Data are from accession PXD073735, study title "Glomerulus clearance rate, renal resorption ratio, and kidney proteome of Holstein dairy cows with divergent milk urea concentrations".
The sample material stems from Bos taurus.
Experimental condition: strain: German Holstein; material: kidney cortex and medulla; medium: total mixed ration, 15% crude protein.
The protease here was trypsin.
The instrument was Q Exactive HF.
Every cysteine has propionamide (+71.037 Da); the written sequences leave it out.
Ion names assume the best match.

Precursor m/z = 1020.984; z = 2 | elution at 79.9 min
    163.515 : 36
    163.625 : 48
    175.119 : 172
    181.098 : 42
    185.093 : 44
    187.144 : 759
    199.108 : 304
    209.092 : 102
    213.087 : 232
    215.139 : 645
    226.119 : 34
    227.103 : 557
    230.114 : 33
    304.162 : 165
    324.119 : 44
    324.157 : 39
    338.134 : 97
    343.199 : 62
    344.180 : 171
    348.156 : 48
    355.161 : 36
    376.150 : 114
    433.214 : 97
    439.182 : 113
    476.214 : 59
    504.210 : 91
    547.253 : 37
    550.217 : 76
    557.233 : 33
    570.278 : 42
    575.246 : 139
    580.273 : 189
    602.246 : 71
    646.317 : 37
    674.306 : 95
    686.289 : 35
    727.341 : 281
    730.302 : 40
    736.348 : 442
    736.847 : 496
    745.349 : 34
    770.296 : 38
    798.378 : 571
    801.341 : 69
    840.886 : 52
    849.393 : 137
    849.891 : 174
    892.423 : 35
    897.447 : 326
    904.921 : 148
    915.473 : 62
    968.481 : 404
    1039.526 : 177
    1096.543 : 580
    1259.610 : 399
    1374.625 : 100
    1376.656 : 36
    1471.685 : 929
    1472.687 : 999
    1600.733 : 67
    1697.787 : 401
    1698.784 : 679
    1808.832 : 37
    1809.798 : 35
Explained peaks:
175.12 → y(1)
304.16 → y(2)
580.27 → y(4)
727.34 → y(5)
798.38 → y(6)
897.45 → y(7)
968.48 → y(8)
1039.53 → y(9)
1096.54 → y(10)
1259.61 → y(11)
1374.63 → y(12)
1471.69 → y(13)
736.35 → y(13)++
1600.73 → y(14)
1697.79 → y(15)
849.39 → y(15)++
215.14 → b(2)
344.18 → b(3)
570.28 → b(5)
840.89 → y(15)-NH3++
1809.80 → y(16)-NH3
187.14 → a(2)
185.09 → int(PD-CO)
199.11 → int(Q[Deamidated]P-CO)
213.09 → int(PD)
227.10 → int(Q[Deamidated]P)
324.16 → int(PEP)
376.15 → int(PDY)
439.18 → int(PEPD)
504.21 → int(PDYGA)
575.25 → int(PDYGAA)
602.25 → int(PEPDY)
736.85 → y(13)++ iso1
849.89 → y(15)++ iso1
1472.69 → y(13) iso1
1698.78 → y(15) iso1
Hits:
#1 TLQ[Deamidated]PEPDYGAAVAFFEER (98%)
Elemental formula: C93H133N21O31 | Share of listed intensity explained: 88% | Bonds covered: 15 of 17 | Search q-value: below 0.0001 | Source protein: N-acyl-aliphatic-L-amino acid amidohydrolase (ACY1, F6REA4) | Position in protein: 24-41 | Order not shown by the fragments: T1-L2, F15-E16